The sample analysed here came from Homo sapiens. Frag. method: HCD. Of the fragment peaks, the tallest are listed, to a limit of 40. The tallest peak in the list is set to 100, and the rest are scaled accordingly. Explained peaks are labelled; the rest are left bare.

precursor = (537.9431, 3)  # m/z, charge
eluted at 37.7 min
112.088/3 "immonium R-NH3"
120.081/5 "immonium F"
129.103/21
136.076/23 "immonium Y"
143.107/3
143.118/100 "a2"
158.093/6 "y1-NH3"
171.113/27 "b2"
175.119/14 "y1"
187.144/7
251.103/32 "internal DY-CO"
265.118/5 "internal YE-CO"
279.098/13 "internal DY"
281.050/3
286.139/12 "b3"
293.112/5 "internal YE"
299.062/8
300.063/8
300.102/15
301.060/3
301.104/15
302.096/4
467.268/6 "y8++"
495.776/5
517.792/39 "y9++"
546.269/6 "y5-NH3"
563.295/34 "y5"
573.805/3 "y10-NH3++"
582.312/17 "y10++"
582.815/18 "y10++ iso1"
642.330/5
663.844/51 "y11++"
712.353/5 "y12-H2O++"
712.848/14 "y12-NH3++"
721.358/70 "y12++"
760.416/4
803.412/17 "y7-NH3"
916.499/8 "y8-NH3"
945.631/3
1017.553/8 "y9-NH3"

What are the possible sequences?
AVDYETLTRPFSGR
Certainty: 99%

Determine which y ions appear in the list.
y1, y5, y8, y9, y10, y11 and y12.

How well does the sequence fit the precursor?
The theoretical m/z is 537.9424, which gives an error of +1.4 ppm.